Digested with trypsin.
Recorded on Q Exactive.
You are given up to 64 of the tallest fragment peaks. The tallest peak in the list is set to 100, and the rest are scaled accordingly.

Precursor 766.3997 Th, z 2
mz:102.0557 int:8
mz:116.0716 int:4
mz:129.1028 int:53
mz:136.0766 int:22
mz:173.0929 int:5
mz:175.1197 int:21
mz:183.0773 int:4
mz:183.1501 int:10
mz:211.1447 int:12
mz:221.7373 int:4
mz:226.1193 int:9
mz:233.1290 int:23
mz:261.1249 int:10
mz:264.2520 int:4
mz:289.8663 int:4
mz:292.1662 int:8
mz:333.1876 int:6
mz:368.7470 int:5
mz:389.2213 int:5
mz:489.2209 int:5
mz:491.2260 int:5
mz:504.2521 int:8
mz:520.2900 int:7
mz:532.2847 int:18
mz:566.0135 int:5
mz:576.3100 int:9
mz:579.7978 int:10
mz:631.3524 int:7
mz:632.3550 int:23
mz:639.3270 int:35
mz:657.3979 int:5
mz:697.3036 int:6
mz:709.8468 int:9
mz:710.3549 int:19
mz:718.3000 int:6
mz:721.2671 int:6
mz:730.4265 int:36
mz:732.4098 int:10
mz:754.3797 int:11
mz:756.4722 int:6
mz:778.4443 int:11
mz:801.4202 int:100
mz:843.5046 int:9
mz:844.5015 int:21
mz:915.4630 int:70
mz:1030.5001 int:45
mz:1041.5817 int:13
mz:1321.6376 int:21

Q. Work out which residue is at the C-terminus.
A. Arginine, symbol R.

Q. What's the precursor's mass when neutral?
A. Using (m/z − 1.00728) × 2, the mass is 1530.785 Da.

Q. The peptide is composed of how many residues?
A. 14 residues long.

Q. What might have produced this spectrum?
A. IPYKDNPQGSVASR
Confidence: 0.99

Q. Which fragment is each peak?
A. y1 at 175.12 | y3 at 333.19 | y6 at 576.31 | y8 at 801.42 | y9 at 915.46 | y10 at 1030.50 | y11 2+ at 579.80 | y12 at 1321.64 | y13 2+ at 709.85 | b2 at 211.14 | a2 at 183.15 | int. PQ at 226.12 | int. PY-CO at 233.13 | int. PY at 261.12 | int. YK at 292.17 | int. PYK at 389.22 | imm. Y at 136.08

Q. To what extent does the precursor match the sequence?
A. From the calculated m/z, 766.3968, an error of +3.8 ppm follows.

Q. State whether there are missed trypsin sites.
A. Yes; the enzyme missed 1, after K4.

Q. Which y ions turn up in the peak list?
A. y1, y3, y6, y8, y9, y10, y11, y12 and y13.

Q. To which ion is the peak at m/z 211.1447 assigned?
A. That's b2 at m/z 211.1447, in other words the first 2 residues (IP), charge 1+.